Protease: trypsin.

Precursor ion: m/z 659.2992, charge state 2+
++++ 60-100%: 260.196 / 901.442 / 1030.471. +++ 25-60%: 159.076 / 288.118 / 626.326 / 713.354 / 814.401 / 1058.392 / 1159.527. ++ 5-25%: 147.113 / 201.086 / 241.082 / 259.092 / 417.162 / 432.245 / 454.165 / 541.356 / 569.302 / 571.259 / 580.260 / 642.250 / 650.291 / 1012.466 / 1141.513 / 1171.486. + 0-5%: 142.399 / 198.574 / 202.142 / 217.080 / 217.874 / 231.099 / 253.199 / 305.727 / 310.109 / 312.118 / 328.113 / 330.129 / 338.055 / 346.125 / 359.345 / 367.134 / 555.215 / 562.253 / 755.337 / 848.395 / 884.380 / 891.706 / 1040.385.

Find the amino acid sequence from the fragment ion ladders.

Neutral mass 1316.584 Da (precursor m/z 659.2992, 2+).

y-ion series, C-terminus onward, starting at 19.018 (water plus a proton):
y1 147.113: +128.095 = K
y2 260.196: +113.083 = L/I
y4 432.245: +172.049 = a gap that fits D + G (order open)
y5 569.302: +137.057 = H
y6 626.326: +57.024 = G
y7 713.354: +87.028 = S
y8 814.401: +101.047 = T
y9 901.442: +87.041 = S
y10 1030.471: +129.029 = E
y11 1159.527: +129.056 = E
Intact peptide (MH+) less the final y ion: 158.06 = a gap that fits A + S, or G + T (order open)

We read the b series from the N-terminus, starting from a proton (1.007):
b2 159.076: +158.069 = a gap that fits A + S, or G + T (order open)
b3 288.118: +129.042 = E
b4 417.162: +129.044 = E
b 1058.392: +641.230 = a stretch that the mass alone does not identify
b 1171.486: +113.094 = L/I
Beyond the last b ion, up to the whole peptide (MH+, less water): 128.09 = K

Reading, N- to C-terminus: (158.069 Da)EESTSGH(172.049 Da)LK (unresolved stretches are given as masses). I and L are not distinguished.

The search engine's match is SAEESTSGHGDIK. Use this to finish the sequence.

SA accounts for the 158.069 gap (calc. 158.069).
GD accounts for the 172.049 gap (calc. 172.048).
Total: 1316.584 Da calculated, 1316.584 Da from the precursor.

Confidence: very high, 99%
Explained peaks: 147.113 is y1, 159.076 is b2, 201.086 is int(AE), 217.080 is int(ES), 231.099 is int(EE-CO), 241.082 is int(EE-H2O), 259.092 is int(EE), 260.196 is y2, 288.118 is b3, 312.118 is int(AEE-H2O), 328.113 is int(EES-H2O), 330.129 is int(AEE), 346.125 is int(EES), 367.134 is int(GHGD), 417.162 is b4, 432.245 is y4, 569.302 is y5, 571.259 is y11-H2O++, 580.260 is y11++, 626.326 is y6, 650.291 is precursor-H2O++, 713.354 is y7, 814.401 is y8, 901.442 is y9, 1012.466 is y10-H2O, 1030.471 is y10, 1040.385 is b11-H2O, 1058.392 is b11, 1141.513 is y11-H2O, 1159.527 is y11, 1171.486 is b12